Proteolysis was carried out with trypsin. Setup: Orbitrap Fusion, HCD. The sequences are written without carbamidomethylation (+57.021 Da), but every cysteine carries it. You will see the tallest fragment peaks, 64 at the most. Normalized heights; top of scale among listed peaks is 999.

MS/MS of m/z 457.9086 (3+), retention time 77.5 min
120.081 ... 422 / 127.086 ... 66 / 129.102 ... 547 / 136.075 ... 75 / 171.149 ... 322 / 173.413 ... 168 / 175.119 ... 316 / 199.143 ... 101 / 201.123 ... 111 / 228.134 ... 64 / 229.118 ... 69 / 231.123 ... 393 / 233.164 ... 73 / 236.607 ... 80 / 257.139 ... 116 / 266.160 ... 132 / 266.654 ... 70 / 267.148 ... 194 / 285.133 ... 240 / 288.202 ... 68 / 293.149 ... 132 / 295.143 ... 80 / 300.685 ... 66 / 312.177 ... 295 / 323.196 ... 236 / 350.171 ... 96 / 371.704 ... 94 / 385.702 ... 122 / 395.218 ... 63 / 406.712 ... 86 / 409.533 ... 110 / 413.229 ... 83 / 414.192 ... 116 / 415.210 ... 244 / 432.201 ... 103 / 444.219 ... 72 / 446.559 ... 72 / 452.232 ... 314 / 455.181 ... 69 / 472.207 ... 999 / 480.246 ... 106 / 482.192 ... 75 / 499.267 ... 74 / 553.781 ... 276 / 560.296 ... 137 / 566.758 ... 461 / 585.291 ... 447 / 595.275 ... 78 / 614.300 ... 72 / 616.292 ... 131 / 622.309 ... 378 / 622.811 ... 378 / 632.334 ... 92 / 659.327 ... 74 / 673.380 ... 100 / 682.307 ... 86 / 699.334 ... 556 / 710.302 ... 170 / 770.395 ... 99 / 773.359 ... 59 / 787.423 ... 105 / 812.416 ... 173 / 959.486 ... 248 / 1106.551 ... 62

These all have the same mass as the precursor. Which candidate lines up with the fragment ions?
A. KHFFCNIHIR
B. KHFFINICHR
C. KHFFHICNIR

Answer: B

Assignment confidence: 0.99
Explained peaks: 472.207 -> y3 | 699.334 -> y5 | 585.291 -> y4 | 120.081 -> Imm-F | 622.811 -> y9(2+) M+1 | 622.309 -> y9(2+) | 175.119 -> y1 | 452.232 -> parent-17(3+) | 312.177 -> y2 | 553.781 -> y8(2+) | 959.486 -> y7 | 415.210 -> y9(3+) | 285.133 -> internal HF | 267.148 -> internal FF-28 | 812.416 -> y6 | 560.296 -> b4 | 266.160 -> b2 | 293.149 -> y4(2+) | 385.702 -> b6-17(2+) | 257.139 -> internal HF-28 | 480.246 -> y7(2+) | 787.423 -> b6 | 432.201 -> internal HFF | 673.380 -> b5 | 770.395 -> b6-17 | 350.171 -> y5(2+) | 682.307 -> y5-17 | 406.712 -> y6(2+) | 413.229 -> b3 | 236.607 -> y3(2+) | 295.143 -> internal FF | 455.181 -> y3-17 | 228.134 -> internal IN | 395.218 -> b3-18 | 1106.551 -> y8